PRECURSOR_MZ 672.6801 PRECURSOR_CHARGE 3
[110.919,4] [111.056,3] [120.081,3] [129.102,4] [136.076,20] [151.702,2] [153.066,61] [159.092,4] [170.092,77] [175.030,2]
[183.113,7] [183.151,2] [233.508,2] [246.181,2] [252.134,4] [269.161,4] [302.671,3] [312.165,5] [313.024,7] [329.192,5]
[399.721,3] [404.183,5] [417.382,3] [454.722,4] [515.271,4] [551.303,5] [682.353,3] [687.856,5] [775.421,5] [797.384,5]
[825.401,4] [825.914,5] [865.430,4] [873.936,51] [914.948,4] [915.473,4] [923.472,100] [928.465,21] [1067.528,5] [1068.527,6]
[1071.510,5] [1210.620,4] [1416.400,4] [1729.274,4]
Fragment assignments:
y16^2+: 923.472
y15^2+: 873.936
imm Y: 136.076
y8 iso1: 1068.527
y6: 775.421
y11-NH3^2+: 687.856
y3-NH3: 312.165
y8: 1067.528
y3: 329.192
imm W: 159.092
b2-H2O: 252.134
y15-NH3^2+: 865.430
y4: 515.271
imm F: 120.081
Best match: [Acetyl]-QVPGSNPARYEFLWGPR
Conf.: 0.90
Modifications: acetylation on the N-terminus
Protein match: Melanoma-associated antigen 4 (MAGEA4, P43358)
Observed mass: 2015.018 Da
Residues whose order the peaks leave open: P3-R9, Y10-E11, F12-L13, G15-R17

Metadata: The sample derives from Homo sapiens. The protein sample was treated with trypsin for digestion. The data were collected using HCD fragmentation.